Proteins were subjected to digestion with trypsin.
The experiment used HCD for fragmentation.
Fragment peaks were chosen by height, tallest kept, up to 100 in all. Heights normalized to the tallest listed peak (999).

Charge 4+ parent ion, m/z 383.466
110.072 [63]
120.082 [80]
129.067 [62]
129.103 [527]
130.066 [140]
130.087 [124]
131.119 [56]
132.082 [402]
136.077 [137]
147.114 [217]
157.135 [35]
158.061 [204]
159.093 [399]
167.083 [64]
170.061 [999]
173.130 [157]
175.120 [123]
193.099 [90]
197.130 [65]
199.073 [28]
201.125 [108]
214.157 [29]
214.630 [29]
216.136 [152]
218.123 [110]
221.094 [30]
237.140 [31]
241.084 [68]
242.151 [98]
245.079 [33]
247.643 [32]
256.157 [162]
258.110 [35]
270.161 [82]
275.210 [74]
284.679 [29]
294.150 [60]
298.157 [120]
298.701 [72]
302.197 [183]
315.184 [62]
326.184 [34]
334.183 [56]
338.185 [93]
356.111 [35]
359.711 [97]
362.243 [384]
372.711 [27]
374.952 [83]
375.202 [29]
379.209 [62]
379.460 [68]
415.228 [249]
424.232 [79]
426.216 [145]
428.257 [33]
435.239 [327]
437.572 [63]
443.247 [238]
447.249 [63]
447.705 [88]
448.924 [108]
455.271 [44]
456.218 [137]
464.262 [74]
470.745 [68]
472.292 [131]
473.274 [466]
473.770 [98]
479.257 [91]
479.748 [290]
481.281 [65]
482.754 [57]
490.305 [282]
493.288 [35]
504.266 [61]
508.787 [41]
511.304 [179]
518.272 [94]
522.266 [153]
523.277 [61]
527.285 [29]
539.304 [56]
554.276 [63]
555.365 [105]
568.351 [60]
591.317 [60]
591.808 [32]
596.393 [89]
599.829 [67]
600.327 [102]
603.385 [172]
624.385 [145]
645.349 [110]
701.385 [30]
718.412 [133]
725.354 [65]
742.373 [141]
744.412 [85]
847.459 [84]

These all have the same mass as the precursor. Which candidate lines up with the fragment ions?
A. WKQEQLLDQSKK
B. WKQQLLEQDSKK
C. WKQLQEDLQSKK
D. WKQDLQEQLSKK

WKQLQEDLQSKK, labeled C. Matched fragment ions of the b and y series: 9 for A, 8 for B, 13 for C and 8 for D.

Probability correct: 99%
Ion assignments: {"y1-H2O": 129.103, "y1-NH3": 130.087, "y1": 147.114, "imm(W)": 159.093, "y4-NH3^2+": 237.140, "y2": 275.210, "b2-NH3": 298.157, "y5^2+": 302.197, "b2": 315.184, "b5-NH3^2+": 334.183, "y6^2+": 359.711, "y3": 362.243, "precursor-NH3^4+": 379.209, "precursor-NH3^4+ iso1": 379.460, "y7-H2O^2+": 415.228, "y7^2+": 424.232, "b3-NH3": 426.216, "b3": 443.247, "y11^3+": 448.924, "b7-NH3^2+": 456.218, "y4-H2O": 472.292, "y4-NH3": 473.274, "y8-H2O^2+": 479.257, "y8-NH3^2+": 479.748, "y4": 490.305, "b4-NH3": 539.304, "y10-H2O^2+": 599.829, "y10-NH3^2+": 600.327, "y5": 603.385, "y6-NH3": 701.385, "y6": 718.412, "y7": 847.459}